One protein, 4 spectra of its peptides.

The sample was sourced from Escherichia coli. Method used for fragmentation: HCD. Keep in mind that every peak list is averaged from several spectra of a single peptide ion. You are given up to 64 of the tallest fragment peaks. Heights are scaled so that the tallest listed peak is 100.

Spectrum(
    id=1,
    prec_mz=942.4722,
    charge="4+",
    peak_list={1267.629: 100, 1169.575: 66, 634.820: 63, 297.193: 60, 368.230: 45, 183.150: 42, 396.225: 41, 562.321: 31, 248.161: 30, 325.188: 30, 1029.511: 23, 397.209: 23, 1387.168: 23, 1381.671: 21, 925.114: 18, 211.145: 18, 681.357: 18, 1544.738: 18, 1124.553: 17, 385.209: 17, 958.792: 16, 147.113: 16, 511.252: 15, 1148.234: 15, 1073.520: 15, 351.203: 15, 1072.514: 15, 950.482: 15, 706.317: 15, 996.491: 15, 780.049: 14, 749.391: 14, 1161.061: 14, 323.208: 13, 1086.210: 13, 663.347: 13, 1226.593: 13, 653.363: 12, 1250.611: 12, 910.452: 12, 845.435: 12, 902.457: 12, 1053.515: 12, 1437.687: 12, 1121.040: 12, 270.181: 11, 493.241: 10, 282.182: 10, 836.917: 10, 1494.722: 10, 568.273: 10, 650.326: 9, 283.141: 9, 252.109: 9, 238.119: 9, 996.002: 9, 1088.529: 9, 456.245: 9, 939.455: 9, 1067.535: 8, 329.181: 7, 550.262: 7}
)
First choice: GGPLADGIVITPSHNPPEDGGIKYNPPNGGPADTNVTK
Reliability: very high
Assigned peaks: y1 (147.113); internal PL-28 (183.150); internal PL (211.145); y2 (248.161); internal HN (252.109); internal GIV (270.181); internal PLA (282.182); internal GGPA (283.141); a4 (297.193); b4 (325.188); a5 (368.230); internal DGIV (385.209); b5 (396.225); internal PLAD (397.209); b6-18 (493.241); b6 (511.252); b7-18 (550.262); y5 (562.321); b7 (568.273); a8 (653.363); b8-18 (663.347); b8 (681.357); y23^3+ (780.049); y16^2+ (836.917); y8 (845.435); y9 (902.457); y27^3+ (925.114); y19^2+ (950.482); y28^3+ (958.792); y29^3+ (996.491); y30^3+ (1029.511); y21^2+ (1072.514); y11 (1073.520); y32^3+ (1086.210); y22^2+ (1121.040); y33^3+ (1124.553); y34^3+ (1148.234); y23-17^2+ (1161.061); y23^2+ (1169.575); y24^2+ (1226.593); y13 (1267.629); y14 (1381.671); y27^2+ (1387.168); y28^2+ (1437.687); y15 (1544.738)

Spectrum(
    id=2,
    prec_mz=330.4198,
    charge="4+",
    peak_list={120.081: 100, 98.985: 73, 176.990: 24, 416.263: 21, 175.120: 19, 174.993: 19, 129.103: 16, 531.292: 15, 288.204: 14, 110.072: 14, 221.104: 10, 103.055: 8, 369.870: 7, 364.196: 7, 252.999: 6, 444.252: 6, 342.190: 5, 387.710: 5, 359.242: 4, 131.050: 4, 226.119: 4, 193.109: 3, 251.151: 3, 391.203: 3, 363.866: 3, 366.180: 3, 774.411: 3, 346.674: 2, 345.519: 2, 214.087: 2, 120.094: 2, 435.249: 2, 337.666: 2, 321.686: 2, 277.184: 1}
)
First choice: FM(+15.99)HLDKDGAIR
Reliability: very high
Assigned peaks: immonium H (110.072); immonium F (120.081); y1 (175.120); internal HL (251.151); y2 (288.204); y6-17^2+ (321.686); y9^3+ (342.190); y3 (359.242); internal HLD (366.180); y7^2+ (387.710); y10^3+ (391.203); y4 (416.263); y8-18^2+ (435.249); y8^2+ (444.252); y5 (531.292); y7 (774.411)

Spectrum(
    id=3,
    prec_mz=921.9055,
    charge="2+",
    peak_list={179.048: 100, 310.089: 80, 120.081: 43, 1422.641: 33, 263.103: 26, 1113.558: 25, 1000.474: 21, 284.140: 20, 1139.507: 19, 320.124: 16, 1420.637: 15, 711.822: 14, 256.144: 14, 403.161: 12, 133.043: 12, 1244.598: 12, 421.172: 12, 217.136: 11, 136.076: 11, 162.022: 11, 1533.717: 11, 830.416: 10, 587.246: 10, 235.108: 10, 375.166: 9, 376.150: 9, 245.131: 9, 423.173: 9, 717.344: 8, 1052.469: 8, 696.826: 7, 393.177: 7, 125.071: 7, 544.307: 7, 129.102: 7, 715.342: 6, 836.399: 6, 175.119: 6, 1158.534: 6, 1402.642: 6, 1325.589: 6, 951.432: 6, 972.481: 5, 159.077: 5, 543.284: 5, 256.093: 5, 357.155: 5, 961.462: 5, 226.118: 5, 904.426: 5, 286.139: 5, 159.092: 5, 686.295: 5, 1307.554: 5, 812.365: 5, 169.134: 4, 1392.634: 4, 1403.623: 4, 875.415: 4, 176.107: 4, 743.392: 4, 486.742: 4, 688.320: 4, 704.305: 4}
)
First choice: FDGTPWSTDKDGIIMC(+57.02)
Reliability: very high
Assigned peaks: immonium F (120.081); immonium C(cam) (133.043); internal GT (159.077); immonium W (159.092); y1 (179.048); internal IM-28 (217.136); a2 (235.108); internal IM (245.131); internal PW-28 (256.144); b2 (263.103); internal PW (284.140); internal DGI (286.139); y2 (310.089); b3 (320.124); internal WST-18 (357.155); internal WST (375.166); a4 (393.177); b4-18 (403.161); b4 (421.172); y3 (423.173); internal PWSTD (587.246); b6-18 (686.295); b6 (704.305); y12^2+ (711.822); internal PWSTDK (715.342); y7 (836.399); y8 (951.432); y9 (1052.469); y10 (1139.507); b12 (1307.554); y11 (1325.589); a13 (1392.634); b13-17 (1403.623); b13 (1420.637); y12 (1422.641); b14 (1533.717)

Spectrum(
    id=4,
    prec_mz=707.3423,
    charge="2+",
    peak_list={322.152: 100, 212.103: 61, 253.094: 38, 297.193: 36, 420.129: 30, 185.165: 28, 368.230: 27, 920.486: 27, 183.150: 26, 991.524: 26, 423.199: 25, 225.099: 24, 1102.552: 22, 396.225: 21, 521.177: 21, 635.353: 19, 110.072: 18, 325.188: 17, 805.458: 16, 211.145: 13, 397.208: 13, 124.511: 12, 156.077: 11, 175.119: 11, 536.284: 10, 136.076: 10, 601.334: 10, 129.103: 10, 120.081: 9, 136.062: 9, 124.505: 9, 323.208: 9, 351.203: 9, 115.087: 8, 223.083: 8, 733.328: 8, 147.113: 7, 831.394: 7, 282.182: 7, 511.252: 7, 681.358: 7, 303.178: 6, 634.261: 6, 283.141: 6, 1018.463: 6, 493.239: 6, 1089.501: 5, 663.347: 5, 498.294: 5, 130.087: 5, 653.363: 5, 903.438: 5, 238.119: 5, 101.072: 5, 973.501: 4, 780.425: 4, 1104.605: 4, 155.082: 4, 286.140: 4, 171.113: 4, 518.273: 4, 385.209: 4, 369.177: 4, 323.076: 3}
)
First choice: GGPLADGIVITPS(+79.97)H
Reliability: very high
Assigned peaks: immonium H (110.072); internal GP (155.082); y1 (156.077); internal GI (171.113); internal PL-28 (183.150); internal PL (211.145); b3 (212.103); y2-98 (225.099); internal PLA (282.182); internal DGI (286.140); a4 (297.193); y3-98 (322.152); y2 (323.076); b4 (325.188); a5 (368.230); internal DGIV (385.209); b5 (396.225); internal PLAD (397.208); y3 (420.129); y4-98 (423.199); b6-18 (493.239); b6 (511.252); y4 (521.177); y5-98 (536.284); y12-98^2+ (601.334); y5 (634.261); y6-98 (635.353); a8 (653.363); b8-18 (663.347); b8 (681.358); y6 (733.328); b9 (780.425); y8-98 (805.458); y8 (903.438); y9-98 (920.486); y10-98 (991.524); y9 (1018.463); y10 (1089.501); y11-98 (1104.605)

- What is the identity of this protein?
  Phosphoglucomutase (pgm, P36938).

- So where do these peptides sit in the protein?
  GGPLADGIVITPSH (134-147), GGPLADGIVITPSHNPPEDGGIKYNPPNGGPADTNVTK (134-171), FMHLDKDGAIR (268-278), FDGTPWSTDKDGIIMC (400-415).

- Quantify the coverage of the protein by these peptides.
  Residues covered: 65; residues in the protein: 546; coverage: 12%.